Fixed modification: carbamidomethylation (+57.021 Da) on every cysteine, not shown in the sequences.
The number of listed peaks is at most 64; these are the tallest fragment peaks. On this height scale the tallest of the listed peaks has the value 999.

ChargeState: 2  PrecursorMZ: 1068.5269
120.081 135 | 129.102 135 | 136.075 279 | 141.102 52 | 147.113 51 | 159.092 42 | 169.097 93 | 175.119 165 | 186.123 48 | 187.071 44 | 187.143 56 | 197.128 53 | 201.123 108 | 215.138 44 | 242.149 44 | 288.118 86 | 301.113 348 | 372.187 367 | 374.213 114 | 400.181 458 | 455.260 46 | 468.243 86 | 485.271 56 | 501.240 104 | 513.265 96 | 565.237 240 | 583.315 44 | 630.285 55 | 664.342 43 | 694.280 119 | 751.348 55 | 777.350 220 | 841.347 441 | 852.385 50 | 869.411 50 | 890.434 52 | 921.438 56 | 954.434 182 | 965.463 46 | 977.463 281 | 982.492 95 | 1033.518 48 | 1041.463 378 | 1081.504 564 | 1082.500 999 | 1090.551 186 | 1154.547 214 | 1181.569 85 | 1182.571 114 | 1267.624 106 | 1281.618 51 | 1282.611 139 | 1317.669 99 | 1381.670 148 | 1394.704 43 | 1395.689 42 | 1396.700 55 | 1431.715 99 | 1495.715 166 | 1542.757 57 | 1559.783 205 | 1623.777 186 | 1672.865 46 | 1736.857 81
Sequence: ADNVIQNNLLSIFEGGEM(+15.99)R
Probability correct: 99%
Formula: C90H146N26O32S; Matched intensity: 62%; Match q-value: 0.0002; Residues the ladder does not order: A1-D2, G15-M18
Peaks accounted for: b4 = 400.18; y7 = 841.35; y9 = 1041.46; a4 = 372.19; b3 = 301.11; y9-CH4SO = 977.46; y5 = 565.24; y7-CH4SO = 777.35; y10 = 1154.55; y14-CH4SO = 1559.78; y14 = 1623.78; y10-CH4SO = 1090.55; y8 = 954.43; y13 = 1495.72; y1 = 175.12; y12 = 1381.67; imm F = 120.08; y6 = 694.28; int. LS = 201.12; y11 = 1267.62; y5-CH4SO = 501.24; y13-CH4SO = 1431.72; y12-CH4SO = 1317.67; b5 = 513.27; b9 = 982.49; y15 = 1736.86; a5 = 485.27; y6-CH4SO = 630.29; y8-CH4SO = 890.43; b8 = 869.41; b8-NH3 = 852.39; b9-NH3 = 965.46; y15-CH4SO = 1672.87; int. NVIQ = 455.26; b2 = 187.07; int. IQ = 242.15
Likely also present: LKEDAEAYLGETVTDAVITVPAYFNDAQR/3 at m/z 1067.20, with y3 = 374.21; b9 = 1033.52; y9 = 1081.50; y11 = 1281.62; y12 = 1394.70

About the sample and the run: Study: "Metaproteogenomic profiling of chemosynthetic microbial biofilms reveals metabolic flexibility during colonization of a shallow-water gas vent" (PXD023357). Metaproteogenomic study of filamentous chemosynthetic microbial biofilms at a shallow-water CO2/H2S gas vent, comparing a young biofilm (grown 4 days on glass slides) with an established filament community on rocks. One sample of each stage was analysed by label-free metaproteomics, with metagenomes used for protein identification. Recorded for this sample: organism: microbial mat metagenome (Epsilon- and Gammaproteobacteria); material: filamentous microbial biofilm; setting: shallow-water marine gas vent, about 3 m depth; extract: total protein, Laemmli buffer and urea, in-gel trypsin digest; method: label-free nanoLC-MS/MS, C18, Q Exactive HF, data-dependent acquisition. Proteins were digested with trypsin.